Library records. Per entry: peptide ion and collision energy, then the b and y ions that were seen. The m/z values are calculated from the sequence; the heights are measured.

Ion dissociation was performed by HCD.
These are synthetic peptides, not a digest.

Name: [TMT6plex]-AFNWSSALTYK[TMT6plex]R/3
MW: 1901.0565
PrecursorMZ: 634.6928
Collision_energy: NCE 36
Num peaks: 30
175.119 589 y1
266.692 70 y2^2
301.207 450 b1
348.224 40 y3^2
398.748 70 y4^2
448.276 300 b2
455.290 110 y5^2
490.808 70 y6^2
532.377 90 y2
534.324 230 y7^2
562.319 909 b3
577.840 200 y8^2
670.880 270 y9^2
695.440 190 y3
727.901 500 y10^2
748.398 440 b4
796.488 340 y4
801.435 999 y11^2
835.430 330 b5
864.480 839 b11^2
909.572 260 y5
922.462 360 b6
980.609 200 y6
993.499 430 b7
1067.641 300 y7
1106.583 160 b8
1154.673 460 y8
1207.631 70 b9
1340.752 150 y9
1454.795 110 y10

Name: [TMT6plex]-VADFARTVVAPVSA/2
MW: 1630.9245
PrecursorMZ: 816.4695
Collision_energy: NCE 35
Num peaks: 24
177.087 220 y2
276.155 50 y3
329.239 599 b1
373.208 549 y4
400.276 190 b2
444.245 170 y5
495.782 190 b7^2
515.303 959 b3
545.316 430 b8^2
594.851 609 b9^2
630.369 999 b10^2
662.371 140 b4
678.896 749 b11^2
728.430 599 b12^2
733.408 110 b5
771.946 340 b13^2
899.531 70 y9
970.568 60 y10
990.557 40 b7
1089.625 100 b8
1117.636 599 y11
1188.694 240 b9
1259.731 390 b10
1303.700 470 y13

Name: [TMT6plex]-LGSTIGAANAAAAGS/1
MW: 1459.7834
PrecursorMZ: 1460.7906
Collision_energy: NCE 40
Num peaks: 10
343.254 519 b1
400.276 420 b2
487.308 729 b3
588.355 999 b4
701.440 400 b5
758.461 889 b6
829.498 390 b7
900.535 210 b8
1014.578 290 b9
1085.615 130 b10

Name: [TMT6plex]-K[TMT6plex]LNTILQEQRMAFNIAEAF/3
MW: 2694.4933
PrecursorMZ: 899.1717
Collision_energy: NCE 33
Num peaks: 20
166.086 412 y1
237.123 294 y2
350.760 29 b2^2
407.781 88 b3^2
514.847 323 b5^2
571.389 206 b6^2
587.428 59 b1
635.418 147 b7^2
699.940 118 b8^2
763.969 59 b9^2
842.020 88 b10^2
907.540 59 b11^2
943.058 176 b12^2
1016.593 176 b13^2
1028.687 59 b5
1073.614 999 b14^2
1130.156 264 b15^2
1165.675 294 b16^2
1230.196 264 b17^2
1265.714 29 b18^2

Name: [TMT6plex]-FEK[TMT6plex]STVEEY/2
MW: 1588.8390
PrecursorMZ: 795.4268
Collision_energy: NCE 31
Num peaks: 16
182.081 50 y1
311.124 10 y2
377.239 70 b1
475.789 80 b4^2
506.281 90 b2
526.313 320 b5^2
575.847 380 b6^2
640.369 869 b7^2
704.890 999 b8^2
863.539 20 b3
950.571 40 b4
1051.619 60 b5
1084.572 90 y7
1150.687 50 b6
1213.615 90 y8
1279.730 50 b7

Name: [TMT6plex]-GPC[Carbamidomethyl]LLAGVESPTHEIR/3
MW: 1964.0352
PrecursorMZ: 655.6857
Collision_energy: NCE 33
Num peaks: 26
175.119 759 y1
277.656 40 y4^2
287.192 40 b1
288.203 130 y2
328.180 30 y5^2
376.706 220 y6^2
417.246 80 y3
420.222 180 y7^2
484.743 40 y8^2
544.275 450 b3
554.305 90 y4
562.788 130 y10^2
598.307 80 y11^2
657.359 999 b4
752.405 500 y6
770.443 320 b5
839.437 430 y7
841.480 220 b6
895.969 140 b15^2
898.502 460 b7
968.480 450 y8
997.570 110 b8
1067.548 70 y9
1124.569 240 y10
1126.613 100 b9
1195.607 140 y11

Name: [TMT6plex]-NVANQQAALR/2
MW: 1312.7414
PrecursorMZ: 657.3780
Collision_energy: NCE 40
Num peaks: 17
175.119 949 y1
288.203 110 y2
344.213 999 b1
359.240 70 y3
430.277 120 y4
443.282 769 b2
514.319 719 b3
628.362 450 b4
686.394 120 y6
756.420 500 b5
800.437 250 y7
871.474 490 y8
884.479 190 b6
955.516 270 b7
970.543 300 y9
1026.553 240 b8
1139.637 130 b9